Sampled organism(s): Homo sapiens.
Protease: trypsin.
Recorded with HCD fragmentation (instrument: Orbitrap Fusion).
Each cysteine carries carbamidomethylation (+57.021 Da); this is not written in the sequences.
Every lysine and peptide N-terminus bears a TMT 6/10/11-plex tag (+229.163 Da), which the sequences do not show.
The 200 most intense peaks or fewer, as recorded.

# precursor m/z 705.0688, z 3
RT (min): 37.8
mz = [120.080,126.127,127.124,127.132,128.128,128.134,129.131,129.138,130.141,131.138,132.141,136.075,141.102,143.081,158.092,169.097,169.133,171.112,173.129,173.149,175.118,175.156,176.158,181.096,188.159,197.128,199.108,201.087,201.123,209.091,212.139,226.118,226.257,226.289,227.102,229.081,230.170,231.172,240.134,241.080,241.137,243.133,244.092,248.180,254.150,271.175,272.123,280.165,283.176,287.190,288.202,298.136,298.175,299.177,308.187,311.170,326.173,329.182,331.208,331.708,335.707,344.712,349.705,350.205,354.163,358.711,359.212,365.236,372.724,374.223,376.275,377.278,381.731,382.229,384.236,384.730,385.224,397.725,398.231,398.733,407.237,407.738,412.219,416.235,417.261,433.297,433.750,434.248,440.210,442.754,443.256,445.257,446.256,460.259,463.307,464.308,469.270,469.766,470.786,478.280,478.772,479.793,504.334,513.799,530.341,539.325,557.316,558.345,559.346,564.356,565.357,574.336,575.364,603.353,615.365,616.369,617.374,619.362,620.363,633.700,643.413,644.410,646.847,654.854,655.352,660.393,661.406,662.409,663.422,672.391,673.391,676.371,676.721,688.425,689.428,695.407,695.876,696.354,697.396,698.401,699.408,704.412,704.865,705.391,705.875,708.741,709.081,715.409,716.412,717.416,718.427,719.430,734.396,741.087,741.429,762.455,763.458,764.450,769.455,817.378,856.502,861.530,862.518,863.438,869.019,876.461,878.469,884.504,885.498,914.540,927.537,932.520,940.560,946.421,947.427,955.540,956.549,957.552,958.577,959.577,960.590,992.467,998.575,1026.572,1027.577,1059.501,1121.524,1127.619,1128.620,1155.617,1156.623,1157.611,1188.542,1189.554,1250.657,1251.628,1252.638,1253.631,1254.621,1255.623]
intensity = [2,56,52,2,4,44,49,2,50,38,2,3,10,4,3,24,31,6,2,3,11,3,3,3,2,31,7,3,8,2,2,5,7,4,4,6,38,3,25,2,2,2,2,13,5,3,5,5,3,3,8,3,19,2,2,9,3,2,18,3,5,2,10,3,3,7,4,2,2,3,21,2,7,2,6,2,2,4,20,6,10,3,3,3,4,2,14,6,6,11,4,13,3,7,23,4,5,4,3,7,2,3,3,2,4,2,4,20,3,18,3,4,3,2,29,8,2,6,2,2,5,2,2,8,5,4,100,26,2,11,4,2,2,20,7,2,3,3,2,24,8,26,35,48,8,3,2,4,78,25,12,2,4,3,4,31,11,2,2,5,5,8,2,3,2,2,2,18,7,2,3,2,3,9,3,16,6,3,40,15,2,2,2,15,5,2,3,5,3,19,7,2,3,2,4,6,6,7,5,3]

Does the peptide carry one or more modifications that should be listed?
No modifications to list.

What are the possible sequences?
  GSALGTPAAAEPVTPTSK 99%

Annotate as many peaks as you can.
376.28 = y1, 463.31 = y2, 564.36 = y3, 661.41 = y4, 331.21 = y4²⁺, 762.46 = y5, 381.73 = y5²⁺, 861.53 = y6, 958.58 = y7, 479.79 = y7²⁺, 287.19 = b1, 374.22 = b2, 445.26 = b3, 558.35 = b4, 615.37 = b5, 716.41 = b6, 884.50 = b8, 955.54 = b9, 1026.57 = b10, 1155.62 = b11, 372.72 = y5-H2O²⁺, 940.56 = y7-H2O, 470.79 = y7-H2O²⁺, 698.40 = b6-H2O, 417.26 = a3, 856.50 = a8, 998.58 = a10, 1127.62 = a11, 141.10 = int. PA-CO, 143.08 = int. AA, 169.10 = int. PA, 169.13 = int. PV-CO, 171.11 = int. LG, 173.13 = int. VT-CO, 181.10 = int. TP-H2O, 197.13 = int. PV, 199.11 = int. TP, 201.09 = int. AE, 201.12 = int. VT, 209.09 = int. EP-H2O, 227.10 = int. EP, 240.13 = int. PAA, 272.12 = int. AAE, 280.17 = int. PVT-H2O, 298.18 = int. PVT, 311.17 = int. PAAA, 326.17 = int. EPV, 329.18 = int. SALG, 230.17 = whole tag, 126.13 = reporter, 127.12 = reporter, 127.13 = reporter, 128.13 = reporter, 128.13 = reporter, 129.13 = reporter, 129.14 = reporter, 130.14 = reporter, 131.14 = reporter, 132.14 = reporter 13C, 231.17 = whole tag 13C, 241.14 = int. PAA 13C, 299.18 = int. PVT 13C, 331.71 = y4²⁺ 13C, 377.28 = y1 13C, 382.23 = y5²⁺ 13C, 446.26 = b3 13C, 464.31 = y2 13C, 559.35 = b4 13C, 565.36 = y3 13C, 616.37 = b5 13C, 617.37 = b5 13C2, 662.41 = y4 13C, 699.41 = b6-H2O 13C, 717.42 = b6 13C, 763.46 = y5 13C, 956.55 = b9 13C, 957.55 = b9 13C2, 959.58 = y7 13C, 1027.58 = b10 13C, 1128.62 = a11 13C, 1156.62 = b11 13C